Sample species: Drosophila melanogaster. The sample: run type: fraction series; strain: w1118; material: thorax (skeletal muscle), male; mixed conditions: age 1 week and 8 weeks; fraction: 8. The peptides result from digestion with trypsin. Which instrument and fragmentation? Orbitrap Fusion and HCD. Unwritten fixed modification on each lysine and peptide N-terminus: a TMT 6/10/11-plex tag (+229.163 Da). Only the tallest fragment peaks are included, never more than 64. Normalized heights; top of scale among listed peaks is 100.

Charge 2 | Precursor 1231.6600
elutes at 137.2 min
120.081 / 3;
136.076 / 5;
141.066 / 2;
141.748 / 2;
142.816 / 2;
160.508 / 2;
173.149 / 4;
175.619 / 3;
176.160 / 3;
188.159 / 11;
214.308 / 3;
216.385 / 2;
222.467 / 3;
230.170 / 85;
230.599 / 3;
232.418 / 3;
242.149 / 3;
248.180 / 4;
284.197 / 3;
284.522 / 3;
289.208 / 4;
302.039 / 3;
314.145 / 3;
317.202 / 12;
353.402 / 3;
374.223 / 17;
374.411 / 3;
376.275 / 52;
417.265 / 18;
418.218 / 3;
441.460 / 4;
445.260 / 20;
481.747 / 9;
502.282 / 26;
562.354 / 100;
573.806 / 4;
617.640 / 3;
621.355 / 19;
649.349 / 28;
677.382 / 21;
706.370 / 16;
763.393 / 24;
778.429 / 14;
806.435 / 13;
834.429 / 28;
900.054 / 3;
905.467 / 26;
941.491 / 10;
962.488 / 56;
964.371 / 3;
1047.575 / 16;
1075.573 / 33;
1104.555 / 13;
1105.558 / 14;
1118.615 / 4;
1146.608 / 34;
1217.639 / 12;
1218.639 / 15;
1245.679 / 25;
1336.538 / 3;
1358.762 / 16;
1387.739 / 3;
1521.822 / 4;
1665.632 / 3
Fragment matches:
376.275,y1
562.354,y2
677.382,y3
778.429,y4
941.491,y5
1104.555,y6
1217.639,y7
1387.739,y9
317.202,b1
374.223,b2
445.260,b3
502.282,b4
649.349,b5
706.370,b6
763.393,b7
834.429,b8
905.467,b9
962.488,b10
1075.573,b11
1146.608,b12
1245.679,b13
1358.762,b14
1521.822,b15
806.435,y12-NH3(2+)
289.208,a1
417.265,a3
621.355,a5
1047.575,a11
1118.615,a12
242.149,int(AGL)
284.197,int(LAV)
120.081,Imm-F
136.076,Imm-Y
230.170,cleaved tag
1105.558,y6 isotope
1218.639,y7 isotope
Top candidate: SGAGFGGAAGLAVLYYTDWK (very high)
Modified residues: only the fixed ones | Monoisotopic mass: 2461.3047 Da | Precursor error: +0.3 ppm | Cleavages seen: 19 of 19 | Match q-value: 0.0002 | Protein: GEO11443p1 (UQCR-6.4, Q500Y7) | Protein's organism: Drosophila melanogaster | Observed mass: 2461.305 Da | Order not shown by the fragments: none